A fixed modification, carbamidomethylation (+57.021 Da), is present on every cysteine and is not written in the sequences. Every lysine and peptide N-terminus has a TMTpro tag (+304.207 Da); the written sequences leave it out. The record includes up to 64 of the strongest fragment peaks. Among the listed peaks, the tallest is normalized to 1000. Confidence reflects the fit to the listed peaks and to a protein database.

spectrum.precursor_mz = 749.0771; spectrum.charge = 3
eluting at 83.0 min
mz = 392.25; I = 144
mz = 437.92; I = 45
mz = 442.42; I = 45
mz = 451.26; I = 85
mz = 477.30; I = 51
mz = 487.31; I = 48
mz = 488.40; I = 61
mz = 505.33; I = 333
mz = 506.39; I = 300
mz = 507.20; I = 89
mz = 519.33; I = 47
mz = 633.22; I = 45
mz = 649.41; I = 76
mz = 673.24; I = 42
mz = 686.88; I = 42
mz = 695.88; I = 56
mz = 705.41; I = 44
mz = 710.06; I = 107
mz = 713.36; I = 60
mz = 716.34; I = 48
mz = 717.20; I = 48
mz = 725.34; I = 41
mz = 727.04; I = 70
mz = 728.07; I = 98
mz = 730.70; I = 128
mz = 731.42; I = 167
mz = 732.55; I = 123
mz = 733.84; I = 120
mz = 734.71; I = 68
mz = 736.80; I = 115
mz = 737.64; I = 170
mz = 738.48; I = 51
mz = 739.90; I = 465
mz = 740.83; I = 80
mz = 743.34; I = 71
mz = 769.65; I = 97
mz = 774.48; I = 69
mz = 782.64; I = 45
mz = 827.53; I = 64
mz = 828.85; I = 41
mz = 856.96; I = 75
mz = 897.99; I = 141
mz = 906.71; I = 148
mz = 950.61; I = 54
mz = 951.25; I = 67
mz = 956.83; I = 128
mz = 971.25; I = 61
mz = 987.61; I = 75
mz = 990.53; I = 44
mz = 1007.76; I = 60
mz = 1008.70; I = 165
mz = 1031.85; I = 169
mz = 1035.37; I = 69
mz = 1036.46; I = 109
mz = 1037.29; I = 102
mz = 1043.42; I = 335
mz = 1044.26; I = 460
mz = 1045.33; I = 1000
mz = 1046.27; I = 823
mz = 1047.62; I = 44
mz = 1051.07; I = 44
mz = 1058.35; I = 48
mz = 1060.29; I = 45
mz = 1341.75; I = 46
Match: EYTEYNEEKK (90%)
Monoisotopic mass: 2244.2096 Da; Error: -0.0 ppm; Intensity explained: 7%; Backbone bonds with an ion: 6 of 9; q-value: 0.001; Protein: STAM-binding protein (STAMBP, O95630); Protein's organism: Homo sapiens; Measured neutral mass: 2244.209 Da
Peak assignments: 906.71 = y9²⁺, 710.06 = y6²⁺, 451.26 = y1, 774.48 = y7²⁺, 827.53 = b4, 442.42 = y2²⁺, 990.53 = b5

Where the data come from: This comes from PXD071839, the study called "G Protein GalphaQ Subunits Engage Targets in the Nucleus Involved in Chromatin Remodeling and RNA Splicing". The biological source of the sample is Homo sapiens. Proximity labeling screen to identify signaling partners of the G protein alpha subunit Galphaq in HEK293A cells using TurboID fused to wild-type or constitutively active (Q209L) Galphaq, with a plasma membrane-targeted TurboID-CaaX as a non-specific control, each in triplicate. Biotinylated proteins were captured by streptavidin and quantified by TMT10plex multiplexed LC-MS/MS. Recorded for this sample: strain: HEK293A; material: cells; extract: streptavidin pulldown of biotinylated proteins; multiplexed conditions: Galphaq(Q209L)-TurboID, Galphaq(wild type)-TurboID, TurboID-CaaX control. Digestion: trypsin. Spectra were recorded on Orbitrap Fusion using CID fragmentation. Fragment m/z values are accurate only to about 0.5.